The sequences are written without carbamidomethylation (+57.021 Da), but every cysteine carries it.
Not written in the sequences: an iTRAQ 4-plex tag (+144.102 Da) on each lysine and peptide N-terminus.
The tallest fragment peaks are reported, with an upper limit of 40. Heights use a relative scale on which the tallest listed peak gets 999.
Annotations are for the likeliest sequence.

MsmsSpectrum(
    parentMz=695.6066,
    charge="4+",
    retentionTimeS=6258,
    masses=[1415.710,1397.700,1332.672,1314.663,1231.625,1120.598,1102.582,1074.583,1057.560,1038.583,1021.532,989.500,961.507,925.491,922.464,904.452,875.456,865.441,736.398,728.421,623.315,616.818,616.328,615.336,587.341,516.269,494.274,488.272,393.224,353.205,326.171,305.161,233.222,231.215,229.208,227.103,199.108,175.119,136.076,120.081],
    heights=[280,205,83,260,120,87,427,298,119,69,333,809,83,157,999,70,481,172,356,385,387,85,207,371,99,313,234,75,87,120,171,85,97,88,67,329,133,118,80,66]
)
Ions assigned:
175.119	y1 +R
393.224	y3 +AF
494.274	y4 +T
623.315	y5 +E
736.398	y6 +L
865.441	y7 +E
922.464	y8 +G
1021.532	y9 +V
1120.598	y10 +V
353.205	b2 +AH
516.269	b3 +Y
615.336	b4 +V
728.421	b5 +L
875.456	b6 +M[+15.9949]
989.500	b7 +N
1102.582	b8 +I
1231.625	b9 +E
1332.672	b10 +T
305.161	y2-NH3
904.452	y8-H2O
1038.583	b8-CH4SO
1314.663	b10-H2O
1415.710	b11-H2O
488.272	a3
587.341	a4
961.507	a7
1074.583	a8
199.108	internal TP
227.103	internal PE
326.171	internal PEV
120.081	F immonium
136.076	Y immonium
First choice: AHYVLM[+15.9949]NIETTPEVVGELETAFR
How sure: secure
Mods: oxidation on M6 | Calculated monoisotopic mass: 2778.4020 Da | Precursor error: -1.7 ppm | Cleavages seen: 18 of 22 | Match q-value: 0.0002 | Protein match: Small ribosomal subunit protein bS6 (rpsF, O07813) | Taxon: Neisseria gonorrhoeae | Neutral mass: 2778.397 Da | Residues whose order the peaks leave open: A1-H2, T11-E13, A21-F22

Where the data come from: Organism(s): Neisseria gonorrhoeae. The digestion used trypsin. Instrument: Q Exactive.